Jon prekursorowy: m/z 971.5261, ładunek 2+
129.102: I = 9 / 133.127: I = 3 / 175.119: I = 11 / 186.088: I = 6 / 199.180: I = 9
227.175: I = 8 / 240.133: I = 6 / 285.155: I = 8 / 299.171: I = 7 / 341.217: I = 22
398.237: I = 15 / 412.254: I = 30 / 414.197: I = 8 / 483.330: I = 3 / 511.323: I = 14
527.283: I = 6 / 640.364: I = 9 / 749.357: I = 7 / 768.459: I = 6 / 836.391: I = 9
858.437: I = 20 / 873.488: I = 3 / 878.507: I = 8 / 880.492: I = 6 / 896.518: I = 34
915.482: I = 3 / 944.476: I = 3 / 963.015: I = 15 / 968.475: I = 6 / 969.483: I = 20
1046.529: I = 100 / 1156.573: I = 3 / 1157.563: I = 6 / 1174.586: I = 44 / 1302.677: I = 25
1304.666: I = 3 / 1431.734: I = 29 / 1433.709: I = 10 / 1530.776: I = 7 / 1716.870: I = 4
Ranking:
1. IINAVEKQPLSSNMIER [high, 99%]
Mods: none
Mass error: +1.2 ppm
Bonds covered: 10 of 16
Taxon: Homo sapiens
Measured neutral mass: 1941.038 Da
Interpreted peaks:
ion	m/z
y1 +R	175.119
y6	749.357
y7 +S	836.391
y9 +PL	1046.529
y10 +Q	1174.586
y11 +K	1302.677
y12 +E	1431.734
y13 +V	1530.776
y15^2 +NA	858.437
b2 +II	227.175
b3 +N	341.217
b4 +A	412.254
b5 +V	511.323
b6 +E	640.364
b7 +K	768.459
b8 +Q	896.518
y10-H2O	1156.573
y10-NH3	1157.563
b8-H2O	878.507
a2	199.180
a5	483.330
precursor-NH3^2	963.015
internal NA	186.088
internal NAV	285.155
internal INA	299.171
internal INAV	398.237
internal NAVE	414.197

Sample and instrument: Sample species: Homo sapiens. Recorded for this sample: extract: whole proteome; method: triplex SILAC (light/medium/heavy), basic reversed-phase fractionation, Q Exactive; silac mix: light lenalidomide 1 uM, medium lenalidomide 10 uM, heavy DMSO; fraction: 10. Proteins were subjected to digestion with trypsin. The data were collected using HCD fragmentation.